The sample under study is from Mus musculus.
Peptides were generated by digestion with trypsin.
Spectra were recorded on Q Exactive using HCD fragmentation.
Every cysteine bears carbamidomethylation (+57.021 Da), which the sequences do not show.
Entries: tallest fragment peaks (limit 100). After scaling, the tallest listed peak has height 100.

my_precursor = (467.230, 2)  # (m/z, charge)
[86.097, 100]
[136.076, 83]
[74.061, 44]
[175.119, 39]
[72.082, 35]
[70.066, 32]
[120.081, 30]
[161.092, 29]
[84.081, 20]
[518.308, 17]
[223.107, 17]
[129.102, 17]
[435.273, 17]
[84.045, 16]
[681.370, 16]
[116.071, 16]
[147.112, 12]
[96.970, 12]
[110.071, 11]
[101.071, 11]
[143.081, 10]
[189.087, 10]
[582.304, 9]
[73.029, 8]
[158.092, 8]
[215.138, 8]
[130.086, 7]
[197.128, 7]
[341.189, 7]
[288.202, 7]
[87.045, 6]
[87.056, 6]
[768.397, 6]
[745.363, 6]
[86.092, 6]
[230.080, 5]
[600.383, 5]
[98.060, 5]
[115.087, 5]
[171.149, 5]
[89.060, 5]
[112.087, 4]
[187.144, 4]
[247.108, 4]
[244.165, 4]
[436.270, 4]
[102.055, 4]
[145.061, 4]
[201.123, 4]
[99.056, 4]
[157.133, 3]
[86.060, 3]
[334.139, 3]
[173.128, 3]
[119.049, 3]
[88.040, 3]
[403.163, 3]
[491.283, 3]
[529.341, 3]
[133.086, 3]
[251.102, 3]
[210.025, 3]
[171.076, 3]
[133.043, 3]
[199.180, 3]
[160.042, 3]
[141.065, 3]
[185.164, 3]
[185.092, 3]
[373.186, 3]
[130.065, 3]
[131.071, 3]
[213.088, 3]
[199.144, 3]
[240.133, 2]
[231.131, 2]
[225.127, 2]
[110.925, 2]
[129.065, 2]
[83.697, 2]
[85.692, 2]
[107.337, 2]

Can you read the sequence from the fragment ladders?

The precursor at m/z 467.230 with charge 2+ has a neutral mass of 932.445 Da.

With water plus a proton (19.018) as the starting point, the y ladder from the C-terminus reads:
y1 175.119: +156.101 = R
y2 288.202: +113.083 = L/I
y3 435.273: +147.071 = F
y4 582.304: +147.031 = M(+15.99)
y5 745.363: +163.059 = Y
End of the y ladder to MH+: 188.09 = a gap that could be S + T

These singly charged ions give only part of the sequence: (188.09 Da)YM[Oxidation]FLR. Any L could be I.

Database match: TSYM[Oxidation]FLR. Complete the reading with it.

- TS: calculated 188.080, observed 188.09
The peptide's calculated mass is 932.443 Da.

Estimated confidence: 99%
Peak annotations: 74.061 a1, 86.097 imm(L/I), 112.087 imm(R-NH3), 120.081 imm(F), 136.076 imm(Y), 158.092 y1-NH3, 161.092 a2, 171.076 b2-H2O, 175.119 y1, 189.087 b2, 223.107 internal-SY-CO, 251.102 internal-SY, 288.202 y2, 334.139 b3-H2O, 341.189 y5-CH4SO 2+, 373.186 y5 2+, 435.273 y3, 518.308 y4-CH4SO, 582.304 y4, 681.370 y5-CH4SO, 745.363 y5, 768.397 y6-CH4SO